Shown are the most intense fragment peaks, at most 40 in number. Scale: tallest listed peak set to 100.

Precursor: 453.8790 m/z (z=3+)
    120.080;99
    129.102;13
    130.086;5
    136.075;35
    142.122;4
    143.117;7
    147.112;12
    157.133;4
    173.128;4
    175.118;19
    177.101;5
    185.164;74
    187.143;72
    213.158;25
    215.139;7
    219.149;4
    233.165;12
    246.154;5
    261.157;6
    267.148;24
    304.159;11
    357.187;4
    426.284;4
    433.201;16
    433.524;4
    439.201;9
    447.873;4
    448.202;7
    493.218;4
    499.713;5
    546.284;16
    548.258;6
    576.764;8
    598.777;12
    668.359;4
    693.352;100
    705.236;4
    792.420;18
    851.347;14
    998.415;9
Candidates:
1. YTLAQQLEEAR and a calcium ion in place of two protons (+37.947 Da), position not fixed by the fragments (40%)
Observed mass: 1358.615 Da
Ions assigned: 136.075 imm. Y, 175.118 y_1+, 246.154 y_2+, 357.187 y_3-H2O+, 447.873 precursor-H2O+++, 448.202 precursor-NH3+++, 548.258 y_9++, 598.777 y_10++

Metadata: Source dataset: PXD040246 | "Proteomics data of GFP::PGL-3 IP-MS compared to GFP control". Organism(s): Caenorhabditis elegans. The sample: material: embryos; treatment: heat stress (26 °C); extract: GFP-Trap immunoprecipitation. The protein sample was treated with trypsin for digestion. Instrument: Orbitrap Exploris 480 (fragmentation by HCD).